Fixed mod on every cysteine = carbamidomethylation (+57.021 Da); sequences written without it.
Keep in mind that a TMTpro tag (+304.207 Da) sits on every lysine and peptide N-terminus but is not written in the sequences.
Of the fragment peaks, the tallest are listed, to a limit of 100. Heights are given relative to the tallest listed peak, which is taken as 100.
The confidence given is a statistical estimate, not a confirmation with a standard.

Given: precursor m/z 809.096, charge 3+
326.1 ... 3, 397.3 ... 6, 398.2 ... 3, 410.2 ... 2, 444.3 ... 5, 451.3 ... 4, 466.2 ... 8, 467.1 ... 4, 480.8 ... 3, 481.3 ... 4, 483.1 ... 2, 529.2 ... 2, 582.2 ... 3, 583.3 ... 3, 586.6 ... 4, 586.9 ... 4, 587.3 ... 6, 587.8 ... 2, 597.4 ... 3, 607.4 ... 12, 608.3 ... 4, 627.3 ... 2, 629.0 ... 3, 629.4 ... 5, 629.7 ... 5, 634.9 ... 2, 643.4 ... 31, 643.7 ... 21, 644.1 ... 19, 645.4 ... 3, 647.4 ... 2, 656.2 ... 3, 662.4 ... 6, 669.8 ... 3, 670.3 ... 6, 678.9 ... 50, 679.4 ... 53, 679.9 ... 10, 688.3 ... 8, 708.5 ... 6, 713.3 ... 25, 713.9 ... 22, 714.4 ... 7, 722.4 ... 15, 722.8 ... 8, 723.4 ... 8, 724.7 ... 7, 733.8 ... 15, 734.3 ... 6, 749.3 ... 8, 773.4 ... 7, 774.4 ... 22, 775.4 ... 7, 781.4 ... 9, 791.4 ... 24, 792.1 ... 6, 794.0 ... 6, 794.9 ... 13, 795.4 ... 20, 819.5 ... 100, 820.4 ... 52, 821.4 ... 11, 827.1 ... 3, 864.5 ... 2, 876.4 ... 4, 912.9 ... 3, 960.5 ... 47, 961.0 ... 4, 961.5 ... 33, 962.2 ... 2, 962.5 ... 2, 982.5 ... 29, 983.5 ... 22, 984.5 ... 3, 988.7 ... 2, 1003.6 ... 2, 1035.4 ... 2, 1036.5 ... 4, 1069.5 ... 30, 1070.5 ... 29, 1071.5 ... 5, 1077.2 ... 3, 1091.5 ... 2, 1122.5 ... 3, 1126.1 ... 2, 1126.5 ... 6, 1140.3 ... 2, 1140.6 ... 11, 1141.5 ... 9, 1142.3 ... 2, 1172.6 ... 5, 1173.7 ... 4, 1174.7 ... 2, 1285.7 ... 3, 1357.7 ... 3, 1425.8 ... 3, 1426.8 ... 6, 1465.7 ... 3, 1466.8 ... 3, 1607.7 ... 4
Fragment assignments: 444.3 (y4), 607.4 (y5), 722.4 (y6), 819.5 (y7), 982.5 (y8), 1069.5 (y9), 1140.6 (y10), 733.8 (y13 2+), 774.4 (b4), 960.5 (b5), 1172.6 (b7), 1285.7 (b8), 643.4 (b8 2+), 679.4 (b9 2+), 722.8 (b10 2+), 1126.1 (b17 2+), 1425.8 (b10-H2O), 713.3 (b10-H2O 2+), 794.9 (b11-H2O 2+), 608.3 (y5 isotope), 775.4 (b4 isotope), 820.4 (y7 isotope), 983.5 (y8 isotope), 1141.5 (y10 isotope), 1173.7 (b7 isotope)
Candidate peptides:
1) LQLDWPDLASYPDYGLVR, probability 99%
Modifications: only the fixed ones
Formula: C107[13C]7H170N24[15N]2O32
Calculated monoisotopic mass: 2424.2650 Da
Share of listed intensity explained: 51%
Cleavages seen: 11 of 17
From protein: Geranylgeranyl diphosphate reductase (KY5_4703, A0A291QDE6)
Order not shown by the fragments: L1-D4, P6-D7, G15-V17

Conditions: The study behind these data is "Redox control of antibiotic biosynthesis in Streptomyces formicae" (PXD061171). Organism of origin: Streptomyces formicae. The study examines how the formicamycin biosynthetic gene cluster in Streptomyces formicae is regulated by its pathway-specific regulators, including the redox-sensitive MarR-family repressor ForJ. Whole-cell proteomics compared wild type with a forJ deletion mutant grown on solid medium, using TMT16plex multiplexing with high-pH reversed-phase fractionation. The sample: material: whole-cell biomass; medium: SFM agar; time: 5 days growth. Cleaved with trypsin. Acquired on Orbitrap Eclipse with CID. MS2 resolution: low (0.5 m/z tolerance).